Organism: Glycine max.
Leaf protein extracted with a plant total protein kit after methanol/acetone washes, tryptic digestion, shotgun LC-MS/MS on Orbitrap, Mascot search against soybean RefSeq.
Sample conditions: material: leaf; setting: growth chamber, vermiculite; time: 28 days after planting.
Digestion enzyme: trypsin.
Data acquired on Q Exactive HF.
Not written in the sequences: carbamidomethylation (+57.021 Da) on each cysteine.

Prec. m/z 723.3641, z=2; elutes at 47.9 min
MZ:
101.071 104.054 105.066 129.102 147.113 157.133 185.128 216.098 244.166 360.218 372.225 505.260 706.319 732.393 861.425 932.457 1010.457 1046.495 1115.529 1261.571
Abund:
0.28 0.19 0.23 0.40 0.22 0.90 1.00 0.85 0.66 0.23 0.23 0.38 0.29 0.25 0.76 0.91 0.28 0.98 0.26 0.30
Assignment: IASQNAENLSSSPK
Reliability: 99%
Calculated mass: 1444.7158 Da
Precursor error: -1.5 ppm
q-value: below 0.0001
Protein match: MI domain-containing protein (LOC100784244, I1K072)
Location: 18-31
Protein's organism: Glycine max
Residues the ladder does not order: I1-A2, S3-Q4, N8-L9
Ions assigned: 147.113: y1; 244.166: y2; 505.260: y5; 732.393: y7; 861.425: y8; 932.457: y9; 1046.495: y10; 185.128: b2; 1115.529: b11; 129.102: y1-18; 157.133: a2; 216.098: internal-SQ; 101.071: immonium Q